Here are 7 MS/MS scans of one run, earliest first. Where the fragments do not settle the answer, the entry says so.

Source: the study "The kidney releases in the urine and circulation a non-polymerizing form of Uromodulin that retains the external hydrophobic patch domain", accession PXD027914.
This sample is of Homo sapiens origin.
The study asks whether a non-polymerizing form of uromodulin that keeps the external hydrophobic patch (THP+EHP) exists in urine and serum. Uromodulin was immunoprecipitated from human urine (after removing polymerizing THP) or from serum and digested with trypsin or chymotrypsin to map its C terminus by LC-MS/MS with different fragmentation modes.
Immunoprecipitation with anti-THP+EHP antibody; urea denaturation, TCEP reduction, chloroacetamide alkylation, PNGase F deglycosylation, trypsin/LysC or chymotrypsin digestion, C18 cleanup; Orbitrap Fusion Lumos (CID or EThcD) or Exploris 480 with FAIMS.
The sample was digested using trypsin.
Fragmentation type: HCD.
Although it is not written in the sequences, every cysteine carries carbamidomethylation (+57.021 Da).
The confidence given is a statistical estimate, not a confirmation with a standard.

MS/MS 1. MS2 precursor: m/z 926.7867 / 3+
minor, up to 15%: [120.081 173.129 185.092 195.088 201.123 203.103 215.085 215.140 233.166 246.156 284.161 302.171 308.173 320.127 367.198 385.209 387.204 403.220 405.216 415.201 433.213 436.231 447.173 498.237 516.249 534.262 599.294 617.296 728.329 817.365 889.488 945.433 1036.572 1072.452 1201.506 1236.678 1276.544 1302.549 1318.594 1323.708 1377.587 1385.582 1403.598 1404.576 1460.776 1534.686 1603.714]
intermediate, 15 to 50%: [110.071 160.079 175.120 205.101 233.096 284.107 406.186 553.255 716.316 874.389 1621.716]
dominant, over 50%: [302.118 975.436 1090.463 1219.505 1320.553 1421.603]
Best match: HGIQYFNN[Deamidated]NTQHSSLFMLNEVKR (probable) or HGIQYFN[Deamidated]NNTQHSSLFMLNEVKR (outside chance)
Modifications: deamidation on N8; Source protein: Kininogen-1 (KNG1, P01042); Observed mass: 2777.338 Da
Explained peaks under the best match:
175.120,y1
889.488,y7
1036.572,y8
1236.678,y10
1323.708,y11
1460.776,y12
195.088,b2
308.173,b3
436.231,b4
599.294,b5
975.436,b8
1318.594,b11
728.329,b12++
945.433,b16++
1072.452,b9-NH3
110.071,immonium H
120.081,immonium F

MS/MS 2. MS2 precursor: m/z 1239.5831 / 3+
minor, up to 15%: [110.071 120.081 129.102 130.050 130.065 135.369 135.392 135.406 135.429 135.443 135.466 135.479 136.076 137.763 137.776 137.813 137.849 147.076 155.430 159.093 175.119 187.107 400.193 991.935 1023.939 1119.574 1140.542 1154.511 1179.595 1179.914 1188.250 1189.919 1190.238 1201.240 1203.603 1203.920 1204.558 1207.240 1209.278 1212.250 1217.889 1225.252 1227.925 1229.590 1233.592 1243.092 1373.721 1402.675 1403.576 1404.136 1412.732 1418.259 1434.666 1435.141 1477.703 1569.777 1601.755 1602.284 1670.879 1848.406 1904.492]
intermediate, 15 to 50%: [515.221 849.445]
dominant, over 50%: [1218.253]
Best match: DRQDGEEVLQCM[Oxidation]PVCGRPVTPIAQN[Deamidated]QTTLGSSR (uncertain)
Observed mass: 3715.727 Da
Explained peaks:
175.119,y1
849.445,y8
1373.721,y13
1670.879,y16
1601.755,y29++
1201.240,y32+++
400.193,b3
515.221,b4
1023.939,b17++
1434.666,b25++
1569.777,y29-CH4SO++
1218.253,p-CH4SO+++
1233.592,p-H2O+++

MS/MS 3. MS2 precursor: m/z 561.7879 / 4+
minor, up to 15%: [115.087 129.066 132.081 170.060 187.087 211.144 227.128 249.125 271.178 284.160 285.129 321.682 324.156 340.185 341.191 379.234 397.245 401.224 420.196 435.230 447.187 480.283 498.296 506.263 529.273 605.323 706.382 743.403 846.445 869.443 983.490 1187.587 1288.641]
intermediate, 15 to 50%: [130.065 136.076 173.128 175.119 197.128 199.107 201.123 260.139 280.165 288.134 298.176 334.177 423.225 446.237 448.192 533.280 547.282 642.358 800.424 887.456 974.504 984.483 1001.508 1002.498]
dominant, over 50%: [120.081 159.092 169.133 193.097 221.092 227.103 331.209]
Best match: GYLPEPVTVTWNSGTLTN[Ammonia-loss]GVR (favoured)
Observed mass: 2243.122 Da
Explained peaks:
175.119,y1
331.209,y3
529.273,y5
642.358,y6
321.682,y6++
743.403,y7
800.424,y8
887.456,y9
1001.508,y10
1187.587,y11
1288.641,y12
221.092,b2
334.177,b3
869.443,y9-H2O
435.230,y9-H2O++
983.490,y10-H2O
984.483,y10-NH3
193.097,a2
169.133,int PV-CO
173.128,int VT-CO
197.128,int PV
199.107,int PE-CO
201.123,int VT
211.144,int LP
227.103,int PE
260.139,int TW-CO
280.165,int PVT-H2O
288.134,int TW
298.176,int PVT
324.156,int PEP
340.185,int LPE
397.245,int PVTV
423.225,int PEPV
498.296,int PVTVT
136.076,immonium Y
159.092,immonium W

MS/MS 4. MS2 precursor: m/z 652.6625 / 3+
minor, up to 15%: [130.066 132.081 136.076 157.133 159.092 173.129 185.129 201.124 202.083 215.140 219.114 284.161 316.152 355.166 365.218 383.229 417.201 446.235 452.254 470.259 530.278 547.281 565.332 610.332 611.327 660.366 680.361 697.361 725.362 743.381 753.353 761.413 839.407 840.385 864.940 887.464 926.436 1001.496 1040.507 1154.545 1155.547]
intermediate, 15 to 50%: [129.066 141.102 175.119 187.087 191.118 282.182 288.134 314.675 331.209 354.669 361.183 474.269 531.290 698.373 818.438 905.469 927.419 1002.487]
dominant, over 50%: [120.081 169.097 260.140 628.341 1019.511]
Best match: AFPALTSLDLSDN[Ammonia-loss]PGLGER (favoured)
Observed mass: 1954.966 Da
Explained peaks:
175.119,y1
361.183,y3
474.269,y4
531.290,y5
628.341,y6
314.675,y6++
725.362,y7
840.385,y8
927.419,y9
1040.507,y10
1155.547,y11
219.114,b2
610.332,y6-H2O
354.669,y7-NH3++
191.118,a2
282.182,int PAL
316.152,int SLD
383.229,int PALT
417.201,int TSLD
470.259,int PALTS
120.081,immonium F

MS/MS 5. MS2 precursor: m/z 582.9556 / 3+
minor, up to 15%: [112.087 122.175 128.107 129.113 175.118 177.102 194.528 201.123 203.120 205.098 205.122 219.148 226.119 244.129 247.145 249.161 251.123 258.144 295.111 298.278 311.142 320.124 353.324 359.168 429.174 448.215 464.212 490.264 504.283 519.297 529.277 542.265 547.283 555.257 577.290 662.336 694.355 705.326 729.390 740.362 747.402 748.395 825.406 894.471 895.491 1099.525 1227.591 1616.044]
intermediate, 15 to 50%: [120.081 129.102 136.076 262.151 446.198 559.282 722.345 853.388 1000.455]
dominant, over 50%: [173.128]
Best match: no reliable match
Observed mass: 1745.845 Da

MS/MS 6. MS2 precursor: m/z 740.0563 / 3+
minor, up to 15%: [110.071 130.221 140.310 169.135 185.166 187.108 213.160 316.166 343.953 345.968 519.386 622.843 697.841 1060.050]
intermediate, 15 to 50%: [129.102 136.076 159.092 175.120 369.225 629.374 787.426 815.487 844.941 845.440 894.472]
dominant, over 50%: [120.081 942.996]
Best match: VSFPVDSELPPNVSVFIPPR with a sodium ion in place of a proton (+21.982 Da); the site is not settled (probable)
Observed mass: 2217.147 Da
Explained peaks:
175.120,y1
369.225,y3
629.374,y5
815.487,y7
787.426,y14++
844.941,y15++
894.472,y16++
942.996,y17++
1060.050,y19++
187.108,b2
316.166,b3-H2O
120.081,immonium F
845.440,y15++ 13C

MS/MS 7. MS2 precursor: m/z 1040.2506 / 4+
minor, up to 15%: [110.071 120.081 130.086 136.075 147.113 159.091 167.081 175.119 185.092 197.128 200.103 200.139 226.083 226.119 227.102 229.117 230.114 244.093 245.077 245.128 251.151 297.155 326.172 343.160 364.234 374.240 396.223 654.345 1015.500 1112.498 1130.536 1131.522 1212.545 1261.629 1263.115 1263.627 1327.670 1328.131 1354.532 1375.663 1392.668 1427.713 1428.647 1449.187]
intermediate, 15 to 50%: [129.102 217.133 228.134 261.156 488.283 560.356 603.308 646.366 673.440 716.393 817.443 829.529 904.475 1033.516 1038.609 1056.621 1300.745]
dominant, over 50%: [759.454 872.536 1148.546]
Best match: [Carbamyl]-GVPVLHLIPSPFPEVWHTMDDNEENLDESTIDNLNK (probable)
Modifications: carbamylation on the N-terminus; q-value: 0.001; Source protein: Glutaminyl-peptide cyclotransferase (QPCT, Q16769); Observed mass: 4156.973 Da
Explained peaks:
147.113,y1
261.156,y2
374.240,y3
488.283,y4
603.308,y5
716.393,y6
817.443,y7
904.475,y8
1033.516,y9
1148.546,y10
1261.629,y11
1375.663,y12
200.103,b2
297.155,b3
396.223,b4
646.366,b6
759.454,b7
872.536,b8
1056.621,b10
1300.745,b12
1263.115,b22++
1449.187,b25++
129.102,y1-H2O
130.086,y1-NH3
1015.500,y9-H2O
1130.536,y10-H2O
1131.522,y10-NH3
1038.609,b10-H2O
167.081,int PS-H2O
185.092,int PS
197.128,int VP
200.139,int NL-CO
217.133,int PF-CO
226.083,int NE-H2O
227.102,int PE
228.134,int NL
229.117,int EV
244.093,int NE
245.077,int DE
245.128,int PF
251.151,int LH
326.172,int PEV
343.160,int NLD
364.234,int LHL
560.356,int PVLHL
673.440,int PVLHLI
110.071,immonium H
120.081,immonium F
159.091,immonium W
1263.627,b22++ 13C